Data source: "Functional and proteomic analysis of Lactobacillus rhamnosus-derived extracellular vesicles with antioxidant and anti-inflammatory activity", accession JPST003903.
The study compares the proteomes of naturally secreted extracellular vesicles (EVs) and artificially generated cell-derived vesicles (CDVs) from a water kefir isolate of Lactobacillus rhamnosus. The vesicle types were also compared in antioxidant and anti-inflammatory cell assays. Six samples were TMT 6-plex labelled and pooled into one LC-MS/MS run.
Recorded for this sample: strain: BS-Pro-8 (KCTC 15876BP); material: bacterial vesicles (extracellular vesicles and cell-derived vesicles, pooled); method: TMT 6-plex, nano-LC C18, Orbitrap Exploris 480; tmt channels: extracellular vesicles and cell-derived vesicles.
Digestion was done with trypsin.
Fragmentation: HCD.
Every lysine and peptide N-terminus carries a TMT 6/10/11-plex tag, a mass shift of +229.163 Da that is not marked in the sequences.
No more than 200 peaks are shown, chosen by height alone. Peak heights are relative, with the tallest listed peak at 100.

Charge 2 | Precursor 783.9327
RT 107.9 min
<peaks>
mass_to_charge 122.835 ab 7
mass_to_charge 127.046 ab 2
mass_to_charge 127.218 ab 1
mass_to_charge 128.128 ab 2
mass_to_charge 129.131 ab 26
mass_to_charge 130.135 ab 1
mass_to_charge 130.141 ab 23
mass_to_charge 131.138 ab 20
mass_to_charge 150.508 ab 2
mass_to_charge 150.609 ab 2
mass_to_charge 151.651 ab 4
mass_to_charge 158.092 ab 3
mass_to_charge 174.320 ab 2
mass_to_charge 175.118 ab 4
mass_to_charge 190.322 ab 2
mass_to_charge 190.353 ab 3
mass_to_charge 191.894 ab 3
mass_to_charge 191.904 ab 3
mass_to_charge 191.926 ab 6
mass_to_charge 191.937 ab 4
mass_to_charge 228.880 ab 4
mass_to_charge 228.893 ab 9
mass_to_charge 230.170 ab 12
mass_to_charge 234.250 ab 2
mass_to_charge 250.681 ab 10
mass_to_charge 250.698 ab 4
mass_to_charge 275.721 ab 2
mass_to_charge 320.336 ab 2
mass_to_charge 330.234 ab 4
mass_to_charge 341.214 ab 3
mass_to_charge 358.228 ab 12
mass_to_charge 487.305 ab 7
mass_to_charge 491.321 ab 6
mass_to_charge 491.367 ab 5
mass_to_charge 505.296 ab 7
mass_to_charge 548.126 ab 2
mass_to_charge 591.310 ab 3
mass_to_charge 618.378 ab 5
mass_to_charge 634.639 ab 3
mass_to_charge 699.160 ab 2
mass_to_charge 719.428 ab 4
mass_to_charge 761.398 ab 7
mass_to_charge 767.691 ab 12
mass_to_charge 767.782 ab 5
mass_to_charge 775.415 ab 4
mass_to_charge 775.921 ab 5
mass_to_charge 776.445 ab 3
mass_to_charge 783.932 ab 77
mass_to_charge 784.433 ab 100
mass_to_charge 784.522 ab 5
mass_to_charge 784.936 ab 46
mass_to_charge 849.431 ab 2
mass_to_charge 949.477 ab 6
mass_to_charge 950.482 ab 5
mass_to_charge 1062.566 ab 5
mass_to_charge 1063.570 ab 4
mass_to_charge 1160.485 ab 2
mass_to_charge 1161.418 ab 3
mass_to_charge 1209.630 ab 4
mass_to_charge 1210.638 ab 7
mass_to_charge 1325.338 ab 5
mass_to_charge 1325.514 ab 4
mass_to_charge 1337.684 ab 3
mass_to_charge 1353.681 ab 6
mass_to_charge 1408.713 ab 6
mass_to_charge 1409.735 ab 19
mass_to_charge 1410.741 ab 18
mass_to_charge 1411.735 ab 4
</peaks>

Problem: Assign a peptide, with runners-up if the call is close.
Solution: QFLTGFGQQVGR (confidence 99%)

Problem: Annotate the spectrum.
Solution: 175.118 y(1), 949.477 y(9), 1062.566 y(10), 1209.630 y(11), 358.228 b(1), 505.296 b(2), 618.378 b(3), 719.428 b(4), 776.445 b(5), 158.092 y(1)-17, 330.234 a(1), 775.415 precursor-17^2+, 783.932 precursor^2+, 230.170 whole tag, 128.128 tag reporter, 129.131 tag reporter, 130.135 tag reporter, 130.141 tag reporter, 131.138 tag reporter, 775.921 precursor-17^2+ M+1, 784.433 precursor^2+ M+1, 784.936 precursor^2+ M+2, 950.482 y(9) M+1, 1063.570 y(10) M+1